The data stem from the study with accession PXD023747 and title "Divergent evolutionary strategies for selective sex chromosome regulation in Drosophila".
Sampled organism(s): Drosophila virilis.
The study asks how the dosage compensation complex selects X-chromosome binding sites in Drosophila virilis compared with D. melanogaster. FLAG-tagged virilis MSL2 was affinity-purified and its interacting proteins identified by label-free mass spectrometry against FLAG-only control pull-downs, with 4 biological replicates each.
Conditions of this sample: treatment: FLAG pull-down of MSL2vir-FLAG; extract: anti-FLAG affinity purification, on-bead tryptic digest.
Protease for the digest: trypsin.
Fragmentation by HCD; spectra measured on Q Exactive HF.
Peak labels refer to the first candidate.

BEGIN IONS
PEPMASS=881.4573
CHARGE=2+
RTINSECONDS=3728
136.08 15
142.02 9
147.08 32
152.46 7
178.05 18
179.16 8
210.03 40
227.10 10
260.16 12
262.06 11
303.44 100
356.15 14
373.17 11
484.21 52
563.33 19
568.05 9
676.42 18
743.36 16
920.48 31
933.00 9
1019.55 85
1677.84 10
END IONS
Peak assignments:
147.08	y1
260.16	y2
356.15	internal-PEE
484.21	internal-PEEQ
563.33	b5
676.42	b6
743.36	y6
920.48	b8
1019.55	b9
Suggested sequence: HAQLLLEDVPEEQLQ (90%)
Mods: none
Precursor error: +3.2 ppm
Bonds covered: 6 of 14
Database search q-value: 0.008
Order not fixed by the main ion series: H1-L5, E7-D8, P10-Q13